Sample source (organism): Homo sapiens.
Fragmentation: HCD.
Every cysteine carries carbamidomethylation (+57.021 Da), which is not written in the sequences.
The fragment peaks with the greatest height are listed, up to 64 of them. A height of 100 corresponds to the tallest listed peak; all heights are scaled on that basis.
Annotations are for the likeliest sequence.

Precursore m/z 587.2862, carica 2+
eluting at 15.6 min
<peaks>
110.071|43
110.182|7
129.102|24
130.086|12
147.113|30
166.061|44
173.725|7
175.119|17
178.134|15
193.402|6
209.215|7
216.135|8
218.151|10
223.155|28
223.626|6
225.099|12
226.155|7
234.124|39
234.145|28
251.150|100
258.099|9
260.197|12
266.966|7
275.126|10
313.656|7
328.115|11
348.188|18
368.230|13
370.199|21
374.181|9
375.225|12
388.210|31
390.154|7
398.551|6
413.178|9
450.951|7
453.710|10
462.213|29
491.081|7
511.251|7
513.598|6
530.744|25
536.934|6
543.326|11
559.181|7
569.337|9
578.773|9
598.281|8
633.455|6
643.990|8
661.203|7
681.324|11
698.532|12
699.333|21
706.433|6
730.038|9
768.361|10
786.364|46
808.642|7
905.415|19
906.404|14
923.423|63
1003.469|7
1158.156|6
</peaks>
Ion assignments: imm(H) = 110.071 | y1-H2O = 129.102 | y1-NH3 = 130.086 | y1 = 147.113 | y2-H2O = 216.135 | a2 = 223.155 | int HS = 225.099 | y2 = 234.145 | b2 = 251.150 | int HH = 275.126 | y3 = 348.188 | b3-H2O = 370.199 | b3 = 388.210 | int HSTS = 413.178 | y8++ = 462.213 | y4 = 511.251 | y9++ = 530.744 | parent-NH3++ = 578.773 | y5 = 598.281 | y6-H2O = 681.324 | y6 = 699.333 | y7 = 786.364 | y8-H2O = 905.415 | y8-NH3 = 906.404 | y8 = 923.423
Assignment: LHHSTSYNSK (confidence 0.99)
PTMs: none; Chemical formula: C50H76N16O17; Explained intensity: 61%; Organism: Homo sapiens; Precursor neutral mass: 1172.558 Da